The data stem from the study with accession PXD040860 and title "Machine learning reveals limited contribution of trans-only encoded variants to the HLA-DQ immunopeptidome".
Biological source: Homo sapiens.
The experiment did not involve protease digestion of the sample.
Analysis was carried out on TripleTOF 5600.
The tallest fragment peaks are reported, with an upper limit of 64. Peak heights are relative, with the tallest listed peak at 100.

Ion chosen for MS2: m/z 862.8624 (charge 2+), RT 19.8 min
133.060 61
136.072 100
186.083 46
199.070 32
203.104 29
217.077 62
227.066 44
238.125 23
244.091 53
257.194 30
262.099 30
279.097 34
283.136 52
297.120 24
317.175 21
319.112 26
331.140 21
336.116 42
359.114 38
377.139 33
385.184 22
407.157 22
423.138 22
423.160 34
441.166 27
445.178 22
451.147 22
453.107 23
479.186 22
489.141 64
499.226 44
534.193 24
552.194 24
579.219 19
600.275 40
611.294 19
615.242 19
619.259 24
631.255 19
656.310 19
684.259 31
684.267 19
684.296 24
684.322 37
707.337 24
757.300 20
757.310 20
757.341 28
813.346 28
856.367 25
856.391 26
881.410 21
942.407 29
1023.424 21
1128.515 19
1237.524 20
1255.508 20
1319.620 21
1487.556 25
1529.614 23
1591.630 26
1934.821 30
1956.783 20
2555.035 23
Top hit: ANPASGWEEVSGYDEN
Reliability: 99%
Mods: none; Mass error: +8.2 ppm; Matched intensity: 34%; Protein match: Ephrin type-B receptor 1 (EPHB1, P54762); Position in protein: 36-51; Precursor neutral mass: 1723.710 Da; Order not shown by the fragments: A1-N2, A4-W7, G12-Y13
Annotated peaks:
y1	133.060
y2	262.099
y3	377.139
y6	684.259
b2	186.083
b3	283.136
b7	684.322
b8	813.346
b9	942.407
b11	1128.515
y2-H2O	244.091
y3-H2O	359.114
y5-H2O	579.219
b10-H2O	1023.424
a7	656.310
int SGW	331.140
int GYD	336.116
int WEE	445.178
int PASGW	499.226